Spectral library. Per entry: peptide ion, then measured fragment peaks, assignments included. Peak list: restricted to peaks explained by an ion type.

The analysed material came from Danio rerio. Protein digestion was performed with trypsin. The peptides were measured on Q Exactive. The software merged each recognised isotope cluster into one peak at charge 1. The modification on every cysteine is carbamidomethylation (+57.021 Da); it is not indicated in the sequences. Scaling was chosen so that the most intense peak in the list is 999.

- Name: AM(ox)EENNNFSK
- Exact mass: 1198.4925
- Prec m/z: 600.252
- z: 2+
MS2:
- 120.081[154] (Imm-F)
- 129.102[238] (y1-H2O)
- 130.086[121] (y1-NH3)
- 147.113[266] (y1)
- 155.081[409] (b2-CH4SO)
- 219.080[503] (b2)
- 234.145[383] (y2)
- 284.123[140] (b3-CH4SO)
- 348.122[102] (b3)
- 381.212[114] (y3)
- 495.258[101] (y4)
- 564.732[86] (y9(2+))
- 609.298[155] (y5)
- 723.338[228] (y6)
- 852.383[394] (y7)
- 963.413[171] (y8-H2O)
- 964.404[117] (y8-NH3)
- 981.427[999] (y8)
- 1064.458[272] (y9-CH4SO)
Certainty: 99%

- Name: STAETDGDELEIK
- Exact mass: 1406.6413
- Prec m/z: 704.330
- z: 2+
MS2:
- 102.055[294] (Imm-E)
- 129.102[783] (y1-H2O)
- 130.086[335] (y1-NH3)
- 147.113[844] (y1)
- 161.092[294] (a2)
- 171.076[762] (b2-H2O)
- 189.087[649] (b2)
- 242.113[704] (b3-H2O)
- 260.126[185] (b3)
- 260.197[258] (y2)
- 389.172[107] (b4)
- 502.324[155] (y4)
- 803.411[359] (y7)
- 918.438[190] (y8)
- 1019.481[999] (y9)
- 1219.557[327] (y11)
Certainty: 99%

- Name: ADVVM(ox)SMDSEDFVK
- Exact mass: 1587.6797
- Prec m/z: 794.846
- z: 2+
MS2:
- 102.055[48] (Imm-E)
- 120.081[134] (Imm-F)
- 129.102[199] (y1-H2O)
- 130.087[128] (y1-NH3)
- 147.113[283] (y1)
- 159.077[57] (a2)
- 171.149[114] (internal VV-CO)
- 187.071[172] (b2)
- 187.107[63] (internal DV-CO)
- 199.144[54] (internal VV)
- 215.101[40] (internal DV)
- 235.074[63] (internal M(ox)S)
- 246.181[91] (y2)
- 247.110[131] (internal VM(ox))
- 258.144[151] (a3)
- 286.139[999] (b3)
- 334.106[59] (internal SMD)
- 357.213[116] (a4)
- 385.210[152] (b4)
- 393.248[74] (y3)
- 508.278[200] (y4)
- 593.744[39] (y10-H2O(2+))
- 602.751[42] (y10(2+))
- 637.319[49] (y5)
- 724.352[271] (y6)
- 839.382[209] (y7)
- 970.409[143] (y8)
- 1057.451[735] (y9)
- 1140.483[393] (y10-CH4SO)
- 1204.485[502] (y10)
- 1303.555[58] (y11)
Certainty: 99%

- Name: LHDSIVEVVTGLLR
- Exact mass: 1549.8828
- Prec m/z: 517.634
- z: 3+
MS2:
- 102.055[144] (Imm-E)
- 110.072[57] (Imm-H)
- 158.093[26] (y1-NH3)
- 171.149[51] (internal VV-CO)
- 173.128[46] (internal SI-CO)
- 175.119[146] (y1)
- 183.112[17] (internal SI-H2O)
- 199.143[19] (internal VV)
- 201.124[83] (internal SI)
- 223.156[15] (a2)
- 229.118[59] (internal VE)
- 251.151[127] (b2)
- 253.094[27] (internal HD)
- 271.176[38] (y2-NH3)
- 272.159[19] (internal TGL)
- 280.183[27] (y5(2+))
- 288.203[50] (y2)
- 366.180[75] (b3)
- 397.703[30] (b7(2+))
- 401.286[58] (y3)
- 435.199[39] (b4-H2O)
- 441.280[28] (y4-NH3)
- 453.209[88] (b4)
- 458.308[524] (y4)
- 538.296[75] (b10-H2O(2+))
- 541.343[14] (y5-H2O)
- 548.283[111] (b5-H2O)
- 559.356[999] (y5)
- 566.293[194] (b5)
- 640.413[25] (y6-H2O)
- 658.424[478] (y6)
- 665.358[202] (b6)
- 757.491[175] (y7)
- 776.392[64] (b7-H2O)
- 794.404[478] (b7)
- 868.527[24] (y8-H2O)
- 886.534[101] (y8)
- 893.468[196] (b8)
Certainty: 99%

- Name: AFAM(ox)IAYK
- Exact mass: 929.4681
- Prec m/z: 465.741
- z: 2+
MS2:
- 120.081[999] (Imm-F)
- 129.102[223] (y1-H2O)
- 130.086[121] (y1-NH3)
- 136.076[339] (Imm-Y)
- 147.113[224] (y1)
- 191.118[565] (a2)
- 219.113[143] (b2)
- 290.148[64] (b3)
- 310.176[146] (y2)
- 332.162[92] (internal AM(ox)I)
- 381.213[96] (y3)
- 403.200[45] (internal AM(ox)IA)
- 494.296[77] (y4)
- 641.334[212] (y5)
- 648.371[268] (y6-CH4SO)
- 712.370[410] (y6)
Certainty: 99%

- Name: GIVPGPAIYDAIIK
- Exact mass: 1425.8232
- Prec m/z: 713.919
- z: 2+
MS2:
- 127.086[53] (internal PG-CO)
- 129.102[95] (y1-H2O)
- 130.086[67] (y1-NH3)
- 136.075[87] (Imm-Y)
- 141.102[39] (internal PA-CO)
- 143.118[188] (a2)
- 147.113[120] (y1)
- 155.081[162] (internal PG)
- 169.097[76] (internal PA)
- 171.113[329] (b2)
- 226.119[35] (internal GPA)
- 260.197[88] (y2)
- 270.181[69] (b3)
- 323.170[128] (internal PGPA)
- 436.254[88] (internal PGPAI)
- 444.318[36] (y4)
- 463.216[31] (internal AIYD)
- 530.807[29] (y10(2+))
- 559.343[42] (y5)
- 599.318[50] (internal PGPAIY)
- 722.407[210] (y6)
- 835.492[121] (y7)
- 906.528[84] (y8)
- 1003.580[515] (y9)
- 1060.596[193] (y10)
- 1157.655[999] (y11)
- 1256.717[52] (y12)
Certainty: 99%